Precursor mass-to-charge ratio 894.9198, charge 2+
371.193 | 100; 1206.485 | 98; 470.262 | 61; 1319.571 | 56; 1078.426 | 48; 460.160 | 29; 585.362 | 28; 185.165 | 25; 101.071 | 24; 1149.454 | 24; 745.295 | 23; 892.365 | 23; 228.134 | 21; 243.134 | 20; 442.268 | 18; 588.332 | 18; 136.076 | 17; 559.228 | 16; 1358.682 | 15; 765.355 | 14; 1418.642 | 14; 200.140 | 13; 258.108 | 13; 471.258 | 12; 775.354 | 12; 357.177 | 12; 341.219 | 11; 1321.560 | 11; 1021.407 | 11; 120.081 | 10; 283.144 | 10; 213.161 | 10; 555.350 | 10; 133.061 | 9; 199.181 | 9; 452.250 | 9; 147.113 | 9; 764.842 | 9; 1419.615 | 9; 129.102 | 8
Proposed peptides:
#1 IEQVIGAGEFGEVC[+57.0215]SGH, almost certain
Mods: carbamidomethylation on C14 | Molecular formula: C76H117N21O27S | Error: +5.7 ppm | Explained intensity: 78% | Organism: Homo sapiens | Measured neutral mass: 1787.825 Da | Residues whose order the peaks leave open: I1-E2, G11-E12, C14-H17
Matched peaks: 101.071 immonium Q, 120.081 immonium F, 185.165 internal VI-CO, 200.140 internal QV-CO, 213.161 internal VI, 228.134 internal QV, 243.134 b2, 258.108 internal EQ, 341.219 internal QVI, 357.177 internal EQV, 371.193 b3, 442.268 a4, 452.250 b4-H2O, 460.160 y4, 470.262 b4, 559.228 y5, 745.295 y7, 764.842 y15-H2O^2, 892.365 y8, 1021.407 y9, 1078.426 y10, 1149.454 y11, 1206.485 y12, 1319.571 y13, 1418.642 y14

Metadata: organism=Homo sapiens. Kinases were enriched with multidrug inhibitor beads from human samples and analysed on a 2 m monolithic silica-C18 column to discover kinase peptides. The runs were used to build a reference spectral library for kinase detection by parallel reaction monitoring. Experimental condition: extract: multidrug inhibitor bead kinase enrichment; method: 2 m monolithic silica-C18 column, Q Exactive. Fragmented using HCD.